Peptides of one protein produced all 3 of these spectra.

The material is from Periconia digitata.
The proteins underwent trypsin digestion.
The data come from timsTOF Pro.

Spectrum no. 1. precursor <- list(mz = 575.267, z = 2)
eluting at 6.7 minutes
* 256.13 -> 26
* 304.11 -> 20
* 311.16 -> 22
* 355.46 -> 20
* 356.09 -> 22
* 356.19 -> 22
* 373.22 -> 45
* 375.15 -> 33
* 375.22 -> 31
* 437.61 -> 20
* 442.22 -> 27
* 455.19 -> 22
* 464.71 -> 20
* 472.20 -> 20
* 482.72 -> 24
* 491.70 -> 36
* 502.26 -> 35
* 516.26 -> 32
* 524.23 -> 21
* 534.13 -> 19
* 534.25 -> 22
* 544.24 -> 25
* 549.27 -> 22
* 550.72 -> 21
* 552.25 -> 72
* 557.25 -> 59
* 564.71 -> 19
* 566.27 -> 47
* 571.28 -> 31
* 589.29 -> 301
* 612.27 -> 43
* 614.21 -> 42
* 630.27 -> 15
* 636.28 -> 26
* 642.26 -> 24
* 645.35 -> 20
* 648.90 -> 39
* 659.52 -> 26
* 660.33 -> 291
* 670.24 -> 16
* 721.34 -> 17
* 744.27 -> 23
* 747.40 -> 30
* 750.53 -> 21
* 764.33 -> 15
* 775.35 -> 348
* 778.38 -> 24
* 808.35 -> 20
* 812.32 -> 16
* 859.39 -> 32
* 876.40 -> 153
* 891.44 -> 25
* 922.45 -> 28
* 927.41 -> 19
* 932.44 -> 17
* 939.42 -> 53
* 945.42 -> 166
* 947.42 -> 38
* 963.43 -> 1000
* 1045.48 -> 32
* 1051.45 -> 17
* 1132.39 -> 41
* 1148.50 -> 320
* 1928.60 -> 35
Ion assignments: 373.22: y3+, 502.26: y4+, 589.29: y5+, 660.33: y6+, 775.35: y7+, 876.40: y8+, 963.43: y9+, 356.19: y3-NH3+, 571.28: y5-H2O+, 945.42: y9-H2O+, 1045.48: y10-NH3+, 256.13: b3-H2O+, 472.20: b5-H2O+, 630.27: b7-H2O+, 566.27: precursor-H2O++, 304.11: int STD, 375.15: int STDA
Plausible peptides:
1. SVSTDASEPTR, probability 0.99

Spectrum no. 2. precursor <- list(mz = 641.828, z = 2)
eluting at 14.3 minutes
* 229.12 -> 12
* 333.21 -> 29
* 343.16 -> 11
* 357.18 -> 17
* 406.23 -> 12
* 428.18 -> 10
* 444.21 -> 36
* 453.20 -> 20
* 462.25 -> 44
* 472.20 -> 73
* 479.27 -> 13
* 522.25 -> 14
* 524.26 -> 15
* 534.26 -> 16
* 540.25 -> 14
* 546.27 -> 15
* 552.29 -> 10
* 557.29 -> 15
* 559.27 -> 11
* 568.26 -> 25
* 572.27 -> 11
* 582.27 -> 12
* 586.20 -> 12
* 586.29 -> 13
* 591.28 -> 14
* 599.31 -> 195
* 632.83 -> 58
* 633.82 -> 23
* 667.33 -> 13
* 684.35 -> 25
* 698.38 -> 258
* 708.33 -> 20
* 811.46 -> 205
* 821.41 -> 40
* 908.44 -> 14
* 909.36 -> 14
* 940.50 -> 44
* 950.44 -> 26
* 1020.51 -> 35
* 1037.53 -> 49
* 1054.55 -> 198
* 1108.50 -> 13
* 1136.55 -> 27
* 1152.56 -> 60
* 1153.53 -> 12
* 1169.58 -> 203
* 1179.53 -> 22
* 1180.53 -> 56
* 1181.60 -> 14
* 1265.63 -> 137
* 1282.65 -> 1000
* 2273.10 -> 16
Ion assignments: 333.21: y3+, 462.25: y4+, 599.31: y5+, 698.38: y6+, 811.46: y7+, 406.23: y7++, 940.50: y8+, 1054.55: y9+, 1169.58: y10+, 229.12: b2+, 343.16: b3+, 472.20: b4+, 684.35: b6+, 821.41: b7+, 950.44: b8+, 1136.55: b10+, 1037.53: y9-NH3+, 1152.56: y10-NH3+, 568.26: b5-NH3+, 667.33: b6-NH3+, 444.21: a4+, 632.83: precursor-H2O++, 1282.65: precursor+, 453.20: int VHES
Plausible peptides:
1. LDNEIVHESVK, probability 0.99

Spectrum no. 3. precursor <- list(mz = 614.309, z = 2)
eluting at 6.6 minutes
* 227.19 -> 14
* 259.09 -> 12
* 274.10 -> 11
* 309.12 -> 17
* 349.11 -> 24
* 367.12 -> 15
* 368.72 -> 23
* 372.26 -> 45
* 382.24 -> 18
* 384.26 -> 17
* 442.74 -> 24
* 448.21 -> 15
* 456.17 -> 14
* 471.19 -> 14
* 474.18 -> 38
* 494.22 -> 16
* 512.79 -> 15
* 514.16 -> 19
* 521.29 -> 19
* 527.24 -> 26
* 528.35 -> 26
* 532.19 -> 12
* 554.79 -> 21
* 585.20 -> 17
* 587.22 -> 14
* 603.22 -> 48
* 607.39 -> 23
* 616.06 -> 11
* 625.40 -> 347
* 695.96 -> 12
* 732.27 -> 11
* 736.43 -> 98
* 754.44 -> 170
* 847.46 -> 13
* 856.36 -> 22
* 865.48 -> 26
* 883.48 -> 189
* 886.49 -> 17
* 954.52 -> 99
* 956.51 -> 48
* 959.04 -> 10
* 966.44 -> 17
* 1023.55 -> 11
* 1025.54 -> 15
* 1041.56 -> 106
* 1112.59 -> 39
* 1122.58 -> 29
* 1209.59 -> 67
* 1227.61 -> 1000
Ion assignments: 372.26: y3+, 528.35: y5+, 625.40: y6+, 754.44: y7+, 883.48: y8+, 954.52: y9+, 1041.56: y10+, 521.29: y10++, 1112.59: y11+, 274.10: b3+, 474.18: b5+, 603.22: b6+, 856.36: b9+, 736.43: y7-H2O+, 368.72: y7-H2O++, 865.48: y8-H2O+, 1023.55: y10-H2O+, 456.17: b5-H2O+, 585.20: b6-H2O+, 966.44: b10-H2O+, 1227.61: precursor+, 382.24: int PGVK
Plausible peptides:
1. DASAEEPGVKPK, probability 0.99

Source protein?
PPM-type phosphatase domain-containing protein (PDIGIT_LOCUS11490, A0A9W4XXS0).

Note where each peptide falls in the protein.
SVSTDASEPTR (93-103), LDNEIVHESVK (266-276), DASAEEPGVKPK (578-589).

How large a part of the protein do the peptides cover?
Covered: 34 of 590 residues = 6%.